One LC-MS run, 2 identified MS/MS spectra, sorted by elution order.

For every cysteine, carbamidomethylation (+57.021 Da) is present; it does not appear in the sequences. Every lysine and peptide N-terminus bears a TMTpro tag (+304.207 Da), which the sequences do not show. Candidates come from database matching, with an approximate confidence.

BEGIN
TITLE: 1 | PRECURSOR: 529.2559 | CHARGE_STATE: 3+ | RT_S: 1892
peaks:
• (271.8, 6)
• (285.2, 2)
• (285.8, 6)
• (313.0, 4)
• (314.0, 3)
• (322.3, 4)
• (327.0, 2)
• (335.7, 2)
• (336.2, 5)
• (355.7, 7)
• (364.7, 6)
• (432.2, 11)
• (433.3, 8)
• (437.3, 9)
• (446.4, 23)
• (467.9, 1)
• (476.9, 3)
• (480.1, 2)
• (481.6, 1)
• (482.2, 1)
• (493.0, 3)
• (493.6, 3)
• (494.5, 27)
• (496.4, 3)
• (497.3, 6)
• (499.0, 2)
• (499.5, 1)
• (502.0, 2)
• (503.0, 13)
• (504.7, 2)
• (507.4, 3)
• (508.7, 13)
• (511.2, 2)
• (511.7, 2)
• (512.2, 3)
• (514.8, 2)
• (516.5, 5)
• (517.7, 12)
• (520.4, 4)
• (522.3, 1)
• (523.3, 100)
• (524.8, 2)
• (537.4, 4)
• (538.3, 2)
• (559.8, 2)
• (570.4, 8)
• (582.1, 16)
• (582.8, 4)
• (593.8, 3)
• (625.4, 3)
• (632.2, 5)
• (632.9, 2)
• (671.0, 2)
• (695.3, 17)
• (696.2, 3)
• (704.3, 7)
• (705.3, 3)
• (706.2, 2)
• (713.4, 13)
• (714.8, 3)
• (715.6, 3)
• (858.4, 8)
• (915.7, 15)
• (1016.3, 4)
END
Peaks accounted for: y4 = 582.1, y5 +L = 695.3, y6 +Y = 858.4, y8^2 +TG = 508.7, b3 +AGH = 570.4, b3^2 = 285.8, b4^2 +T = 336.2, b5^2 +G = 364.7, b6^2 +Y = 446.4, b7^2 +L = 503.0, b6-H2O^2 = 437.3, precursor-H2O^3 = 523.3, y5 M+1 = 696.2
Top candidate: AGHTGYLSCCR
Confidence: confident, 99%
Error: -0.2 ppm | Explained intensity: 51% | Backbone bonds with an ion: 5 of 10 | Stretches of unproven order: A1-H3, S8-R11

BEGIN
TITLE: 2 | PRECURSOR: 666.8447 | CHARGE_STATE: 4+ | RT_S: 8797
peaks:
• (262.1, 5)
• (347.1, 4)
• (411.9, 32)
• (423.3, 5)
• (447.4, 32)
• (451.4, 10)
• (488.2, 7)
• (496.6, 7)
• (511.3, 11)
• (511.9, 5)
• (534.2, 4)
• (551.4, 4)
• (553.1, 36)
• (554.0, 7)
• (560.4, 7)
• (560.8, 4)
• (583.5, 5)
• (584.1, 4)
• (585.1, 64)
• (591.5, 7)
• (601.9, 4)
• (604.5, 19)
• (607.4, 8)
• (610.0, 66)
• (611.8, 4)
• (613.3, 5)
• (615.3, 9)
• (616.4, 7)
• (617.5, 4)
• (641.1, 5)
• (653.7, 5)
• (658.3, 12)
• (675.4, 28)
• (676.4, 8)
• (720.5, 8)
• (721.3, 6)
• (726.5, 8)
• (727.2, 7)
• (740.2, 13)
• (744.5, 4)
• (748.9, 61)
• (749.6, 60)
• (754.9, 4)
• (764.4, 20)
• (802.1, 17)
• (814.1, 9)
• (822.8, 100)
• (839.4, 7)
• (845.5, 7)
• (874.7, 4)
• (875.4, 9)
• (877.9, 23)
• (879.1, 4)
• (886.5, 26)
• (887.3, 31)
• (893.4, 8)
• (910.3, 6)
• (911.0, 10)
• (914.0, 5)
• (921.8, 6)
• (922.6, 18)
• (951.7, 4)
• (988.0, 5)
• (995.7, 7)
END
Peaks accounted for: y2 +SR = 262.1, y4 +LL = 488.2, y6 +QQ = 744.5, y7 +T = 845.5, y13^2 = 720.5, y14^2 +G = 748.9, y15^2 +F = 822.8, y16^2 +Q = 886.5, y18^2 +FA = 995.7, b3 +EVA = 604.5, b4 +A = 675.4, b5^2 +F = 411.9, b6 +A = 893.4, b6^2 = 447.4, b7^2 +Q = 511.3, b8^2 +F = 585.1, y6-H2O = 726.5, y14-H2O^2 = 740.2, b4 M+1 = 676.4
Top candidate: EVAAFAQFGSDLDAATQQLLSR with a sodium ion in place of a proton (+21.982 Da) (unlocalised)
Confidence: fairly confident, 90%

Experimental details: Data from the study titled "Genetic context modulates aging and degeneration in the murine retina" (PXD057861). The biological material was derived from Mus musculus. Proteomics part of a multi-omics study of retinal aging across nine genetically diverse mouse strains (C57BL/6J, 129S1/SvImJ, NZO/HlLtJ, WSB/EiJ, CAST/EiJ, PWK/PhJ, NOD/ShiLtJ, A/J, BALB/cJ) at 4, 12 and 18+ months in both sexes. Retinal samples were randomized into TMTpro 16-plex multiplexes with a pooled carrier channel, so each run mixes strains and ages. Half retinas extracted in methanol:acetonitrile:water, protein pellets resolubilized, reduced, alkylated, trypsin digested, C18 cleaned, TMTpro 16-plex labelled with pooled carrier; nanoLC 180 min on Orbitrap Eclipse with FAIMS, SPS MS3 real-time search, positive mode. Sample details: material: retina; mixed conditions: nine mouse strains at 4, 12 and 18 months, both sexes, plus pooled carrier channel. Protein digestion was performed with trypsin. Spectra were acquired by CID fragmentation; the instrument was Orbitrap Eclipse. The fragment scans are low resolution (about ±0.5 m/z).